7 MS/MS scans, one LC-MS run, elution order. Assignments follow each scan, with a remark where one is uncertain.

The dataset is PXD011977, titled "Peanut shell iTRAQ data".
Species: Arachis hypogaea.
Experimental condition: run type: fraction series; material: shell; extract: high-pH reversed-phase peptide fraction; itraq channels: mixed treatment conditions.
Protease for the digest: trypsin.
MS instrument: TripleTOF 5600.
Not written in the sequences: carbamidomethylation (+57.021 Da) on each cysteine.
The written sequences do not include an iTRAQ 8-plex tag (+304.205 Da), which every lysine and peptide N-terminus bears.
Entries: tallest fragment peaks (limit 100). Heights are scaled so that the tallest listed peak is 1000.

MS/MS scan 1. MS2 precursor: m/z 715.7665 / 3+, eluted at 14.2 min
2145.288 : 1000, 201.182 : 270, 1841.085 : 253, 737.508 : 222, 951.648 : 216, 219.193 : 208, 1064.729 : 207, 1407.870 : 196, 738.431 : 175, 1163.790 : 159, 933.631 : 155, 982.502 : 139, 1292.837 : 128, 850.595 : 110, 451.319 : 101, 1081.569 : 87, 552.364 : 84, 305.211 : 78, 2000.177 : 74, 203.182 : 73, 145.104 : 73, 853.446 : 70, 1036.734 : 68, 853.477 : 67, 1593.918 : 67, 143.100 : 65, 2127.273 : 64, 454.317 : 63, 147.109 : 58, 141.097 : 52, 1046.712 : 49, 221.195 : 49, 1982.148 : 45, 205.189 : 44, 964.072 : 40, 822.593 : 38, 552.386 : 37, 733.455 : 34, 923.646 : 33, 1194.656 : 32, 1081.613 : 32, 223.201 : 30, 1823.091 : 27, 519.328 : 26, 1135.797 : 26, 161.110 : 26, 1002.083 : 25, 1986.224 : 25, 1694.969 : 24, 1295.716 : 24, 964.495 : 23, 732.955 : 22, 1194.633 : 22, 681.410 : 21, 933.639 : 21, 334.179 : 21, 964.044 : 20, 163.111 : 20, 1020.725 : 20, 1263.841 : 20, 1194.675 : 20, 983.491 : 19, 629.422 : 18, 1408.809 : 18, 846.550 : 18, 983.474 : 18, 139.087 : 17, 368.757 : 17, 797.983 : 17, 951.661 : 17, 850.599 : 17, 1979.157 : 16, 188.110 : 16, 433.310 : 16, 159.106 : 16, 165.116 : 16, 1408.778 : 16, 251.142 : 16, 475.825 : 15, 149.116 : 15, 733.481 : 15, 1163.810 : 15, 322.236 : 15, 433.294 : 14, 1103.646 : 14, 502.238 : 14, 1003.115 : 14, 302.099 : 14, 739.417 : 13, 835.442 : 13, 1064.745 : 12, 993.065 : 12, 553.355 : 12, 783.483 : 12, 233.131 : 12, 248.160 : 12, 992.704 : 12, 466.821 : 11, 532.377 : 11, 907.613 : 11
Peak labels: {"y(1) +K": 451.32, "y(2) +T": 552.36, "y(3) +E": 681.41, "y(4) +G": 738.43, "y(5) +D": 853.45, "y(6) +E": 982.50, "y(7) +V": 1081.57, "y(8) +I": 1194.66, "y(9) +T": 1295.72, "y(10) +L": 1408.78, "b(1) +K": 737.51, "b(2) +L": 850.60, "b(3) +T": 951.65, "b(4) +I": 1064.73, "b(5) +V": 1163.79, "b(6) +E": 1292.84, "b(7) +D": 1407.87, "b(8) 2+ +G": 732.96, "b(9) +E": 1593.92, "b(10) +T": 1694.97, "y(1)-H2O": 433.31, "y(5)-H2O": 835.44, "y(6)-H2O": 964.50, "b(3)-H2O": 933.63, "b(4)-H2O": 1046.71, "a(2)": 822.59, "a(3)": 923.65, "a(4)": 1036.73, "a(5)": 1135.80, "precursor": 2145.29, "int. EDG": 302.10, "whole tag": 305.21, "b(8) 2+ iso1": 733.46}
Interpretation: KLTIVEDGETK
Confidence: almost certain, 99%
Other contenders: n/a
Theoretical neutral mass: 2144.2821 Da
Cleavages seen: 10 of 10
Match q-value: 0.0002

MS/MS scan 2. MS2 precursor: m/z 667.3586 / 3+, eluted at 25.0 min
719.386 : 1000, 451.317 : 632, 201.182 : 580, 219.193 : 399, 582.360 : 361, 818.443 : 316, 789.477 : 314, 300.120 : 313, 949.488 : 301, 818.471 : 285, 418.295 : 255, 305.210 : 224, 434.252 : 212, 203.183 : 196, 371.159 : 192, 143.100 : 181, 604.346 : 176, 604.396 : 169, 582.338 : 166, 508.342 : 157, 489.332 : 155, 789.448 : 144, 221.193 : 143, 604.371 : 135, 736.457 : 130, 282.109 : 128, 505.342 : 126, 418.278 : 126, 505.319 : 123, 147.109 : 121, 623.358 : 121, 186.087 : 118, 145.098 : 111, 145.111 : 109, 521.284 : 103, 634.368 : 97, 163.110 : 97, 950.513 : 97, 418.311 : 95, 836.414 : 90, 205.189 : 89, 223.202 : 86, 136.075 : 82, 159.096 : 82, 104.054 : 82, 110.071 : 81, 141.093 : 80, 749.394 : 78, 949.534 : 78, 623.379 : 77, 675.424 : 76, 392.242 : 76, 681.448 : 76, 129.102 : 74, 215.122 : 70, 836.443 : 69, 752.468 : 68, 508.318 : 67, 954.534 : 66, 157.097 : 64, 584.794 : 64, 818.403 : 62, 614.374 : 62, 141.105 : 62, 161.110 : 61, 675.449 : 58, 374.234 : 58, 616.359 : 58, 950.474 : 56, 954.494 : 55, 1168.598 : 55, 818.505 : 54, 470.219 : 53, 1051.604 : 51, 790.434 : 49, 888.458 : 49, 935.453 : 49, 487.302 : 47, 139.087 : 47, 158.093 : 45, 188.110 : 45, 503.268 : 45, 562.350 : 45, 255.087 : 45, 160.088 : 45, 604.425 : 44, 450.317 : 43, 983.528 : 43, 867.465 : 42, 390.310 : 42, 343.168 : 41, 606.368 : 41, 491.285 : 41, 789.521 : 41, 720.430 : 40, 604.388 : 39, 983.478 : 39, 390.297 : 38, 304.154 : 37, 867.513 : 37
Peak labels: {"y(1) +K": 451.32, "y(2) +M": 582.36, "y(4) +AV": 752.47, "y(5) 2+ +D": 434.25, "y(6) +S": 954.53, "b(1) +I": 418.30, "b(2) +A": 489.33, "b(3) +D": 604.37, "b(4) +D": 719.39, "b(5) +V": 818.44, "b(6) +M": 949.49, "a(1)": 390.30, "int. PSD-H2O": 282.11, "int. PSD": 300.12, "immonium M": 104.05, "whole tag": 305.21}
Interpretation: IADDVMPSDAVMK
Confidence: almost certain, 99%
Other contenders: n/a
Theoretical neutral mass: 1999.0580 Da
Cleavages seen: 11 of 12
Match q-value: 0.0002

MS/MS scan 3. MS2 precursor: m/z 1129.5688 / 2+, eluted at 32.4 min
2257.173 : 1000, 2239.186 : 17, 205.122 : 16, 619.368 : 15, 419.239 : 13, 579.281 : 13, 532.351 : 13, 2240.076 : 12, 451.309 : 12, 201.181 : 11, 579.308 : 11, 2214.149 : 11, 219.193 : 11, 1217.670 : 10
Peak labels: {"y(4)": 579.28, "b(3) +NLS": 619.37}
Interpretation: NLSPNVTEYEIDQEFR
Confidence: about even, 60%
Other contenders: something unlisted (about even, 40%)

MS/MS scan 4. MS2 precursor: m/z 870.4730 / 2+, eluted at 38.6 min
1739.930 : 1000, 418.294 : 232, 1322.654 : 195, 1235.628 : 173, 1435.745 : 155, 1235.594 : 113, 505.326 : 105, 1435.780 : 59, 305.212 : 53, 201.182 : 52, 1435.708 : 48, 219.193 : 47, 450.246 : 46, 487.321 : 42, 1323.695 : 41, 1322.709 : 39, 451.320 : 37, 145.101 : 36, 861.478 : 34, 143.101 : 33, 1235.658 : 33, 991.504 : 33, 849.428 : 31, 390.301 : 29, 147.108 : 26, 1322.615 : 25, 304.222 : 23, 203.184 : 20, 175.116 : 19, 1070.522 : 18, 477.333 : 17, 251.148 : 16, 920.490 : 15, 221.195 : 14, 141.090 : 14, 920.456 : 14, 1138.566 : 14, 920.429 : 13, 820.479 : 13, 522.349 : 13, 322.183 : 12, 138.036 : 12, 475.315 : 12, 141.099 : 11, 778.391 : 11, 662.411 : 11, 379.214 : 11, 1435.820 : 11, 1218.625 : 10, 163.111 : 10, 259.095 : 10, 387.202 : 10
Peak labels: {"y(1) +R": 175.12, "y(2) +F": 322.18, "y(3) +G": 379.21, "y(4) +A": 450.25, "y(7) +AQE": 778.39, "y(8) +A": 849.43, "y(9) +A": 920.46, "y(10) +A": 991.50, "y(11) +F": 1138.57, "y(12) +P": 1235.63, "y(13) +S": 1322.65, "b(1) +L": 418.29, "b(2) +S": 505.33, "b(5) +PFA": 820.48, "b(2)-H2O": 487.32, "a(1)": 390.30, "a(2)": 477.33, "precursor-H2O 2+": 861.48, "precursor": 1739.93, "int. PFAA": 387.20, "whole tag": 305.21}
Interpretation: LSPFAAAAQEAGFR
Confidence: almost certain, 99%
Other contenders: n/a
Theoretical neutral mass: 1738.9309 Da
Cleavages seen: 11 of 13
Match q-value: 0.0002

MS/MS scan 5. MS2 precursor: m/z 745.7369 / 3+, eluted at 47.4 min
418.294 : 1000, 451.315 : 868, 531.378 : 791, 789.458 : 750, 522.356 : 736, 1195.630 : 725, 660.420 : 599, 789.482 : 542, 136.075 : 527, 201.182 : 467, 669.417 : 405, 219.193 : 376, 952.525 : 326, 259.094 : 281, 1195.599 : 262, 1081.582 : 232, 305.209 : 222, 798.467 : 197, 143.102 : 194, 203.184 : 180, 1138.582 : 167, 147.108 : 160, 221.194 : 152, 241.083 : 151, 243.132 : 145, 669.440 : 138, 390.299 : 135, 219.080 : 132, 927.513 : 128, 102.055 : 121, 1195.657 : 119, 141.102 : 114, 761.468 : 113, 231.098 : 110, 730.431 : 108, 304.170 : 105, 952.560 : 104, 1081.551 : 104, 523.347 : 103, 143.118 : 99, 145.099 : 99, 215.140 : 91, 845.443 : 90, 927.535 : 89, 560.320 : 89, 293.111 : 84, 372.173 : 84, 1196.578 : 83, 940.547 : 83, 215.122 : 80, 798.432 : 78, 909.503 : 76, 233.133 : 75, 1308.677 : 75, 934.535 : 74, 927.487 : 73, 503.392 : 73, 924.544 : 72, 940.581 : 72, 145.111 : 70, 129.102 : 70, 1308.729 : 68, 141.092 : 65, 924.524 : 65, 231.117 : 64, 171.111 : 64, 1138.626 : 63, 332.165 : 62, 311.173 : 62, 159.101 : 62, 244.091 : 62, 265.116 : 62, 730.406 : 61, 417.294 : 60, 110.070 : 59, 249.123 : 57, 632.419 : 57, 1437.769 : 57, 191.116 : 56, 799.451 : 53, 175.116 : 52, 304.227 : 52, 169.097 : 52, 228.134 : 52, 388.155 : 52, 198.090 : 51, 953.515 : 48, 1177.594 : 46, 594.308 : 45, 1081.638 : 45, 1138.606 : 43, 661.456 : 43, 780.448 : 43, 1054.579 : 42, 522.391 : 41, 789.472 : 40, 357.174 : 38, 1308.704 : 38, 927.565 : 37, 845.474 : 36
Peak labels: {"y(1) +K": 451.32, "y(2) +A": 522.36, "y(3) +F": 669.42, "y(4) +E": 798.47, "y(5) +E": 927.51, "b(1) +L": 418.29, "b(2) +I": 531.38, "b(3) +E": 660.42, "b(4) +E": 789.47, "b(5) +Y": 952.53, "b(6) +E": 1081.58, "b(7) +G": 1138.58, "b(8) +G": 1195.60, "b(9) +L": 1308.70, "b(10) +E": 1437.77, "y(4)-H2O": 780.45, "y(5)-H2O": 909.50, "b(5)-H2O": 934.54, "b(8)-H2O": 1177.59, "a(1)": 390.30, "a(2)": 503.39, "a(3)": 632.42, "a(4)": 761.47, "a(5)": 924.52, "int. GL-CO": 143.12, "int. GL": 171.11, "int. IE-CO": 215.14, "int. GGL": 228.13, "int. IE": 243.13, "int. EGG": 244.09, "int. EY-CO": 265.12, "int. EY": 293.11, "int. EGGL": 357.17, "int. IEE": 372.17, "immonium E": 102.06, "immonium Y": 136.08, "whole tag": 305.21}
Interpretation: LIEEYEGGLEEFAK
Confidence: almost certain, 99%
Other contenders: n/a
Theoretical neutral mass: 2234.1932 Da
Cleavages seen: 13 of 13
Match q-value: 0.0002

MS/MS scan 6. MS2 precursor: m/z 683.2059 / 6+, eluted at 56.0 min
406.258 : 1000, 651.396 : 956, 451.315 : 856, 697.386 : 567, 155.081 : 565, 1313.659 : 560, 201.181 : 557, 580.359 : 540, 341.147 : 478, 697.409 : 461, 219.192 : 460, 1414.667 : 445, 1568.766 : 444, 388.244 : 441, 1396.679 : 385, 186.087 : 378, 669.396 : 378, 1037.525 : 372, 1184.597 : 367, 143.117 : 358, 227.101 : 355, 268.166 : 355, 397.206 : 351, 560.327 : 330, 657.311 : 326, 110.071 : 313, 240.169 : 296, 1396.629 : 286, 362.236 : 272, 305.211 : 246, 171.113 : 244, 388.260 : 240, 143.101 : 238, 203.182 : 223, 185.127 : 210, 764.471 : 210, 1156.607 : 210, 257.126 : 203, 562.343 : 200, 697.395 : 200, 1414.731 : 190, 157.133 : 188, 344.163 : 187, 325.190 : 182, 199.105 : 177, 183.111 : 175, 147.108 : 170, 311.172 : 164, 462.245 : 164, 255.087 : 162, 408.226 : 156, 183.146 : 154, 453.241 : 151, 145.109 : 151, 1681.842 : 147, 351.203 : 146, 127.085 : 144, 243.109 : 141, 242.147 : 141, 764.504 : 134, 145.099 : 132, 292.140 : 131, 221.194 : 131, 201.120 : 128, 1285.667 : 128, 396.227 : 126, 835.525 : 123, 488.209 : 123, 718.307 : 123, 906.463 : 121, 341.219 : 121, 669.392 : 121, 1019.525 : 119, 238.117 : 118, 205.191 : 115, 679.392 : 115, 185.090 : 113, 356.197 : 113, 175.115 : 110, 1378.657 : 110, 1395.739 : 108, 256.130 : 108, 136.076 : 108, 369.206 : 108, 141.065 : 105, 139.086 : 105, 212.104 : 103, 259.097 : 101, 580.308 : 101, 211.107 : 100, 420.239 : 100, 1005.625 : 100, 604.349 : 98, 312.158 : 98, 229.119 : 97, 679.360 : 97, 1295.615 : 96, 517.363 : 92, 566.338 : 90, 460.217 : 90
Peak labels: {"y(1) +K": 451.32, "y(2) +E": 580.36, "y(3) +A": 651.40, "y(4) +L": 764.47, "y(5) +A": 835.53, "y(7) +GL": 1005.63, "b(1) +T": 406.26, "b(3) +PG": 560.33, "b(4) +H": 697.40, "b(6) 2+ +PE": 462.25, "b(7) +N": 1037.53, "b(8) +F": 1184.60, "b(9) +E": 1313.66, "b(10) +T": 1414.67, "b(12) +PG": 1568.77, "b(13) +I": 1681.84, "y(2)-H2O": 562.34, "b(4)-H2O": 679.39, "b(6)-H2O 2+": 453.24, "b(7)-H2O": 1019.53, "b(9)-H2O": 1295.62, "b(10)-H2O": 1396.68, "a(4)": 669.40, "a(8)": 1156.61, "int. TPG-H2O": 238.12, "int. GIA": 242.15, "int. GQG": 243.11, "int. TPG": 256.13, "int. ANA": 257.13, "int. PGI": 268.17, "int. PGH": 292.14, "int. PEN": 341.15, "int. AVGL": 341.22, "int. PGIE": 397.21, "int. PENF": 488.21, "int. PENFET": 718.31, "immonium H": 110.07, "whole tag": 305.21}
Interpretation: TPGHPENFETPGIEVTTGPLGQGIANAVGLALAEK
Confidence: highly likely, 90%
Other contenders: n/a
Theoretical neutral mass: 4093.1945 Da
Cleavages seen: 16 of 34
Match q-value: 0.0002

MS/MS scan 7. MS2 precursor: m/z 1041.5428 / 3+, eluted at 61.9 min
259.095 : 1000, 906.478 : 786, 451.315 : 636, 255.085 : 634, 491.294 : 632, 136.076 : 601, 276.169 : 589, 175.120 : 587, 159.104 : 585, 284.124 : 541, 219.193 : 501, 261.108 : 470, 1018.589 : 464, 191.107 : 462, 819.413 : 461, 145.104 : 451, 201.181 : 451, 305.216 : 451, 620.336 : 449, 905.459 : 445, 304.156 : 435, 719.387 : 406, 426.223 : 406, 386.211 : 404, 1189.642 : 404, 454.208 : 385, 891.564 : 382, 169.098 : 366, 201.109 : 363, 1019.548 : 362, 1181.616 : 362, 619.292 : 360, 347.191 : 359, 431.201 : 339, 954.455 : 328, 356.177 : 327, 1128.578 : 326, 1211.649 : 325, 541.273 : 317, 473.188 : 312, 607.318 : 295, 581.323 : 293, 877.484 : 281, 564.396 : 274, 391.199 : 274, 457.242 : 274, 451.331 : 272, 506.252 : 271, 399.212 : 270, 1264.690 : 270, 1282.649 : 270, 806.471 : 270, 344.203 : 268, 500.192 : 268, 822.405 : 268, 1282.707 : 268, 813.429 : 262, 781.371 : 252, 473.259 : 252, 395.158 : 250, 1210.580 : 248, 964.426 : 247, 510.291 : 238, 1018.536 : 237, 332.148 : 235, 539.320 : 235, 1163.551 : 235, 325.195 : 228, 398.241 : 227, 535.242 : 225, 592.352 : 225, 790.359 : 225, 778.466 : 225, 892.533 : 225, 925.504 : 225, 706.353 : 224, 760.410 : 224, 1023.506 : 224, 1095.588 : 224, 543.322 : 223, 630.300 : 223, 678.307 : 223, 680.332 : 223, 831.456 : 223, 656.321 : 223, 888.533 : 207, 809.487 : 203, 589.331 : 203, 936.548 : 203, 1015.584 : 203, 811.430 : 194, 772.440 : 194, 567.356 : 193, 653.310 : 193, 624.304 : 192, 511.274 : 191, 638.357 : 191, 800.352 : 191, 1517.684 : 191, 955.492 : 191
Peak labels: {"y(1) +R": 175.12, "y(2) +T": 276.17, "y(3) +D": 391.20, "b(1) +W": 491.29, "b(2) +E": 620.34, "b(5) +VGE": 905.46, "b(6) +L": 1018.54, "b(7) +Y": 1181.62, "b(8) +T": 1282.65, "immonium Y": 136.08, "whole tag": 305.22}
Interpretation: WEVGELYTPADAVAQGLISLSLNDTR
Confidence: highly likely, 90%
Other contenders: n/a
Theoretical neutral mass: 3121.6238 Da
Cleavages seen: 9 of 25
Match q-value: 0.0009
Taxon: Arachis hypogaea